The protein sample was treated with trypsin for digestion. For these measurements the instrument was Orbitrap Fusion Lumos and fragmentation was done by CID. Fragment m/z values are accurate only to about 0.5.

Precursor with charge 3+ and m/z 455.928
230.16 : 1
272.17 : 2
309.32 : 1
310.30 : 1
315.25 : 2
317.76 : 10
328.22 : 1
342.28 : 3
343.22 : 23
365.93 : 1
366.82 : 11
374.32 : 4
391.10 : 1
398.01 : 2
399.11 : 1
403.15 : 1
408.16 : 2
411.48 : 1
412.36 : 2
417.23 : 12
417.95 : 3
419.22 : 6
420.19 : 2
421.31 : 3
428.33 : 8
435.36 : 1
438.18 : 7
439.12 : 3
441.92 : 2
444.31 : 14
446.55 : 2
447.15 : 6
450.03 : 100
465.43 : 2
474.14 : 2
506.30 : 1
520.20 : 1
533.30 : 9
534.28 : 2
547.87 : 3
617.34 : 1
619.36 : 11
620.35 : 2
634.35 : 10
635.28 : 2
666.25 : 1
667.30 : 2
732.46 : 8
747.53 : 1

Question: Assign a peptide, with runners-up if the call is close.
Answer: [TMT6plex]-FELLTNFPR
Match confidence: 0.99

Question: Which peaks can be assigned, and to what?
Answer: parent-H2O^3 (450.03) | b5^2 (417.23) | b3 (619.36) | b4^2 (366.82) | y5 (634.35) | y5^2 (317.76) | y4 (533.30) | b4 (732.46) | y3 (419.22) | y6^2 (374.32) | b7^2 (547.87) | b6-H2O^2 (465.43) | b3 isotope (620.35) | y5 isotope (635.28) | y4 isotope (534.28)